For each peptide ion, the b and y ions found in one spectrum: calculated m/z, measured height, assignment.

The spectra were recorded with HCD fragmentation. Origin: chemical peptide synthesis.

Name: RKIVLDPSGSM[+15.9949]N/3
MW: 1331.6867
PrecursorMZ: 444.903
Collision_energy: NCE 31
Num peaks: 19
133.061 100 y1
249.182 4 b4^2
280.096 11 y2
285.203 3 b2
305.724 6 b5^2
363.237 45 b6^2
398.287 9 b3
411.763 7 b7^2
455.279 15 b8^2
483.790 24 b9^2
497.356 15 b4
527.306 39 b10^2
600.824 10 b11^2
608.234 7 y6
610.440 20 b5
725.467 73 b6
909.552 4 b8
966.573 7 b9
1053.605 3 b10

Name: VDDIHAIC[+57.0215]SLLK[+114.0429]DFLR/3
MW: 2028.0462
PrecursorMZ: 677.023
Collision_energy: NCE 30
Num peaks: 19
175.119 16 y1
215.103 9 b2
330.130 15 b3
396.722 21 y5^2
435.271 13 y3
453.264 30 y6^2
550.298 56 y4
651.310 16 b6
764.394 24 b7
792.436 100 y5
793.927 32 y12^2
850.469 15 y13^2
905.520 69 y6
907.983 20 y14^2
965.496 14 y15^2
1011.456 28 b9
1105.636 14 y8
1124.541 17 b10
1237.625 16 b11

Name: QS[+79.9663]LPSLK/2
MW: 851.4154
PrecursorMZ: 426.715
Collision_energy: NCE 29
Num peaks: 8
147.113 18 y1
222.644 10 y4^2
260.197 11 y2
296.064 1 b2
347.229 18 y3
444.282 100 y4
557.366 5 y5
724.364 2 y6

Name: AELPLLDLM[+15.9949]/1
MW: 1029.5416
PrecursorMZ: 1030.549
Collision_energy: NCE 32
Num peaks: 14
166.053 32 y1
201.087 23 b2
279.137 36 y2
314.171 28 b3
394.164 14 y3
411.224 33 b4
507.248 25 y4
524.308 50 b5
620.332 2 y5
637.392 21 b6
717.385 100 y6
752.419 26 b7
830.469 14 y7
865.503 5 b8

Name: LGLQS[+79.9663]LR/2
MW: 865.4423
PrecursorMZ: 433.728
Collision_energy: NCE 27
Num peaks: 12
171.113 34 b2
175.119 12 y1
284.197 9 b3
288.203 20 y2
292.134 4 y4^2
348.676 26 y5^2
377.186 3 y6^2
412.255 3 b4
455.201 18 y3
583.260 13 y4
696.344 22 y5
753.365 100 y6

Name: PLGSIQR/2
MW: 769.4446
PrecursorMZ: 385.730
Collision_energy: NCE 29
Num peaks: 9
175.119 12 y1
211.144 8 b2
268.166 2 b3
303.178 2 y2
355.198 2 b4
416.262 2 y3
503.294 6 y4
560.315 100 y5
673.399 69 y6

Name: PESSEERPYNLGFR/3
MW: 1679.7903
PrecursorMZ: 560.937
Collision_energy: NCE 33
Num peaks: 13
175.119 5 y1
227.103 17 b2
314.135 3 b3
379.209 2 y3
492.293 1 y4
511.780 6 y8^2
576.301 16 y9^2
606.336 2 y5
640.823 4 y10^2
684.339 12 y11^2
727.855 100 y12^2
792.376 67 y13^2
866.452 8 y7

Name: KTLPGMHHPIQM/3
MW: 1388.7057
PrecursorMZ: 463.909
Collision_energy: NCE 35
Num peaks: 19
150.058 100 y1
230.150 10 b2
278.117 27 y2
343.234 26 b3
383.207 3 b7^2
391.201 3 y3
451.737 87 b8^2
488.254 3 y4
497.308 8 b5
500.263 35 b9^2
524.247 6 y9^2
556.805 36 b10^2
620.835 3 b11^2
625.313 2 y5
628.349 4 b6
765.408 55 b7
902.466 31 b8
1047.486 2 y9
1112.603 2 b10